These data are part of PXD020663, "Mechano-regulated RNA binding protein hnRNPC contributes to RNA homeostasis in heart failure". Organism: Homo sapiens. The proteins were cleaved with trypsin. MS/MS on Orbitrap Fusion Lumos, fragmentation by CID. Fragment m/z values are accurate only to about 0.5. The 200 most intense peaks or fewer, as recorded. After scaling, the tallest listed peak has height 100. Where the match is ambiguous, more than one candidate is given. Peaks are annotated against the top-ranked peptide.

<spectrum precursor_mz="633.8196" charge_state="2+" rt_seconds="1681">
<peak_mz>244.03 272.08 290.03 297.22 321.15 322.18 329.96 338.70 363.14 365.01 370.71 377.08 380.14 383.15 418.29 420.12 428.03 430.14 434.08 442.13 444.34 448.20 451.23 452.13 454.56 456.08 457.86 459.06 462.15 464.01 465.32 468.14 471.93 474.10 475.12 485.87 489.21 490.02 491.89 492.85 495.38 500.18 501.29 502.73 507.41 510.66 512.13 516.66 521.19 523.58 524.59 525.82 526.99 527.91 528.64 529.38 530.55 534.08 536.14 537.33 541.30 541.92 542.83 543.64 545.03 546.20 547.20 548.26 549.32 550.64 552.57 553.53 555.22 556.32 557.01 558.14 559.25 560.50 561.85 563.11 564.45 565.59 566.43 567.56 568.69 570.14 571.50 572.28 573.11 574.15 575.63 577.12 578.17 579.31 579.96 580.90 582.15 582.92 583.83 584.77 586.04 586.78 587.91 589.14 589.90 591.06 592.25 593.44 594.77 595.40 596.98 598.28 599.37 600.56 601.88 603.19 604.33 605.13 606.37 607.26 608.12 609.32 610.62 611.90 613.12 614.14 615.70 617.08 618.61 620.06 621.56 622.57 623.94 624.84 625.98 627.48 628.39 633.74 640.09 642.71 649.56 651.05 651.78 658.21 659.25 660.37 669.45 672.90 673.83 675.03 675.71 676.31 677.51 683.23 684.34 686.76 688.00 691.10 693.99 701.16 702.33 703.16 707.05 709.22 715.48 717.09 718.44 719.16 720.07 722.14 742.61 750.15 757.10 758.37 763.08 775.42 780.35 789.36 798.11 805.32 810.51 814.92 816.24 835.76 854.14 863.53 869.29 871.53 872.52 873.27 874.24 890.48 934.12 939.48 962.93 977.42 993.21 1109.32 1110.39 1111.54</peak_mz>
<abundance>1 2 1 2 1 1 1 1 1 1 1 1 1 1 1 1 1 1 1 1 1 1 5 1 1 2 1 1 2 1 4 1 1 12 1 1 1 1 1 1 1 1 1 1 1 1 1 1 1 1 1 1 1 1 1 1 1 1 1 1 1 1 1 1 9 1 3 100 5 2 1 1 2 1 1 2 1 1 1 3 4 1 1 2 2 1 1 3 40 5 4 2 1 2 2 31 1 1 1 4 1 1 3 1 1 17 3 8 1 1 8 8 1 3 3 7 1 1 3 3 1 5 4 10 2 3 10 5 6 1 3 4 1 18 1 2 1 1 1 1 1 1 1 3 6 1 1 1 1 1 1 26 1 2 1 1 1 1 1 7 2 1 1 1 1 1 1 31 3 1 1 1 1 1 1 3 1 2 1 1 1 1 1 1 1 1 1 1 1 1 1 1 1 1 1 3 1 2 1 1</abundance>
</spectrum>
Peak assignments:
  548.26 y2
  573.11 b5-H2O
  719.16 b6
  676.31 y3
  624.84 p-H2O²⁺
  591.06 b5
  474.10 b4-H2O
  701.16 b6-H2O
  659.25 y3-NH3
  574.15 b5-H2O+i
  549.32 y2+i
  451.23 y1
  720.07 b6+i
  563.11 a5
  977.42 y6
  592.25 b5+i
  775.42 y4
  272.08 b2-H2O
  702.33 b6-H2O+i
  677.51 y3+i
  475.12 b4-H2O+i
  660.37 y3-NH3+i
  452.13 y1+i
Best hit: EC(cam)SDVQPK(tmtpro), 99%
Modifications: carbamidomethylation on C2 and a TMTpro tag on K8 | Mass error: +0.0 ppm | Matched intensity: 51% | Backbone bonds with an ion: 5 of 7 | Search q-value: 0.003 | Protein: NADH dehydrogenase [ubiquinone] 1 alpha subcomplex subunit 2 (NDUFA2, O43678) | Location: 57-64 | Observed mass: 1265.625 Da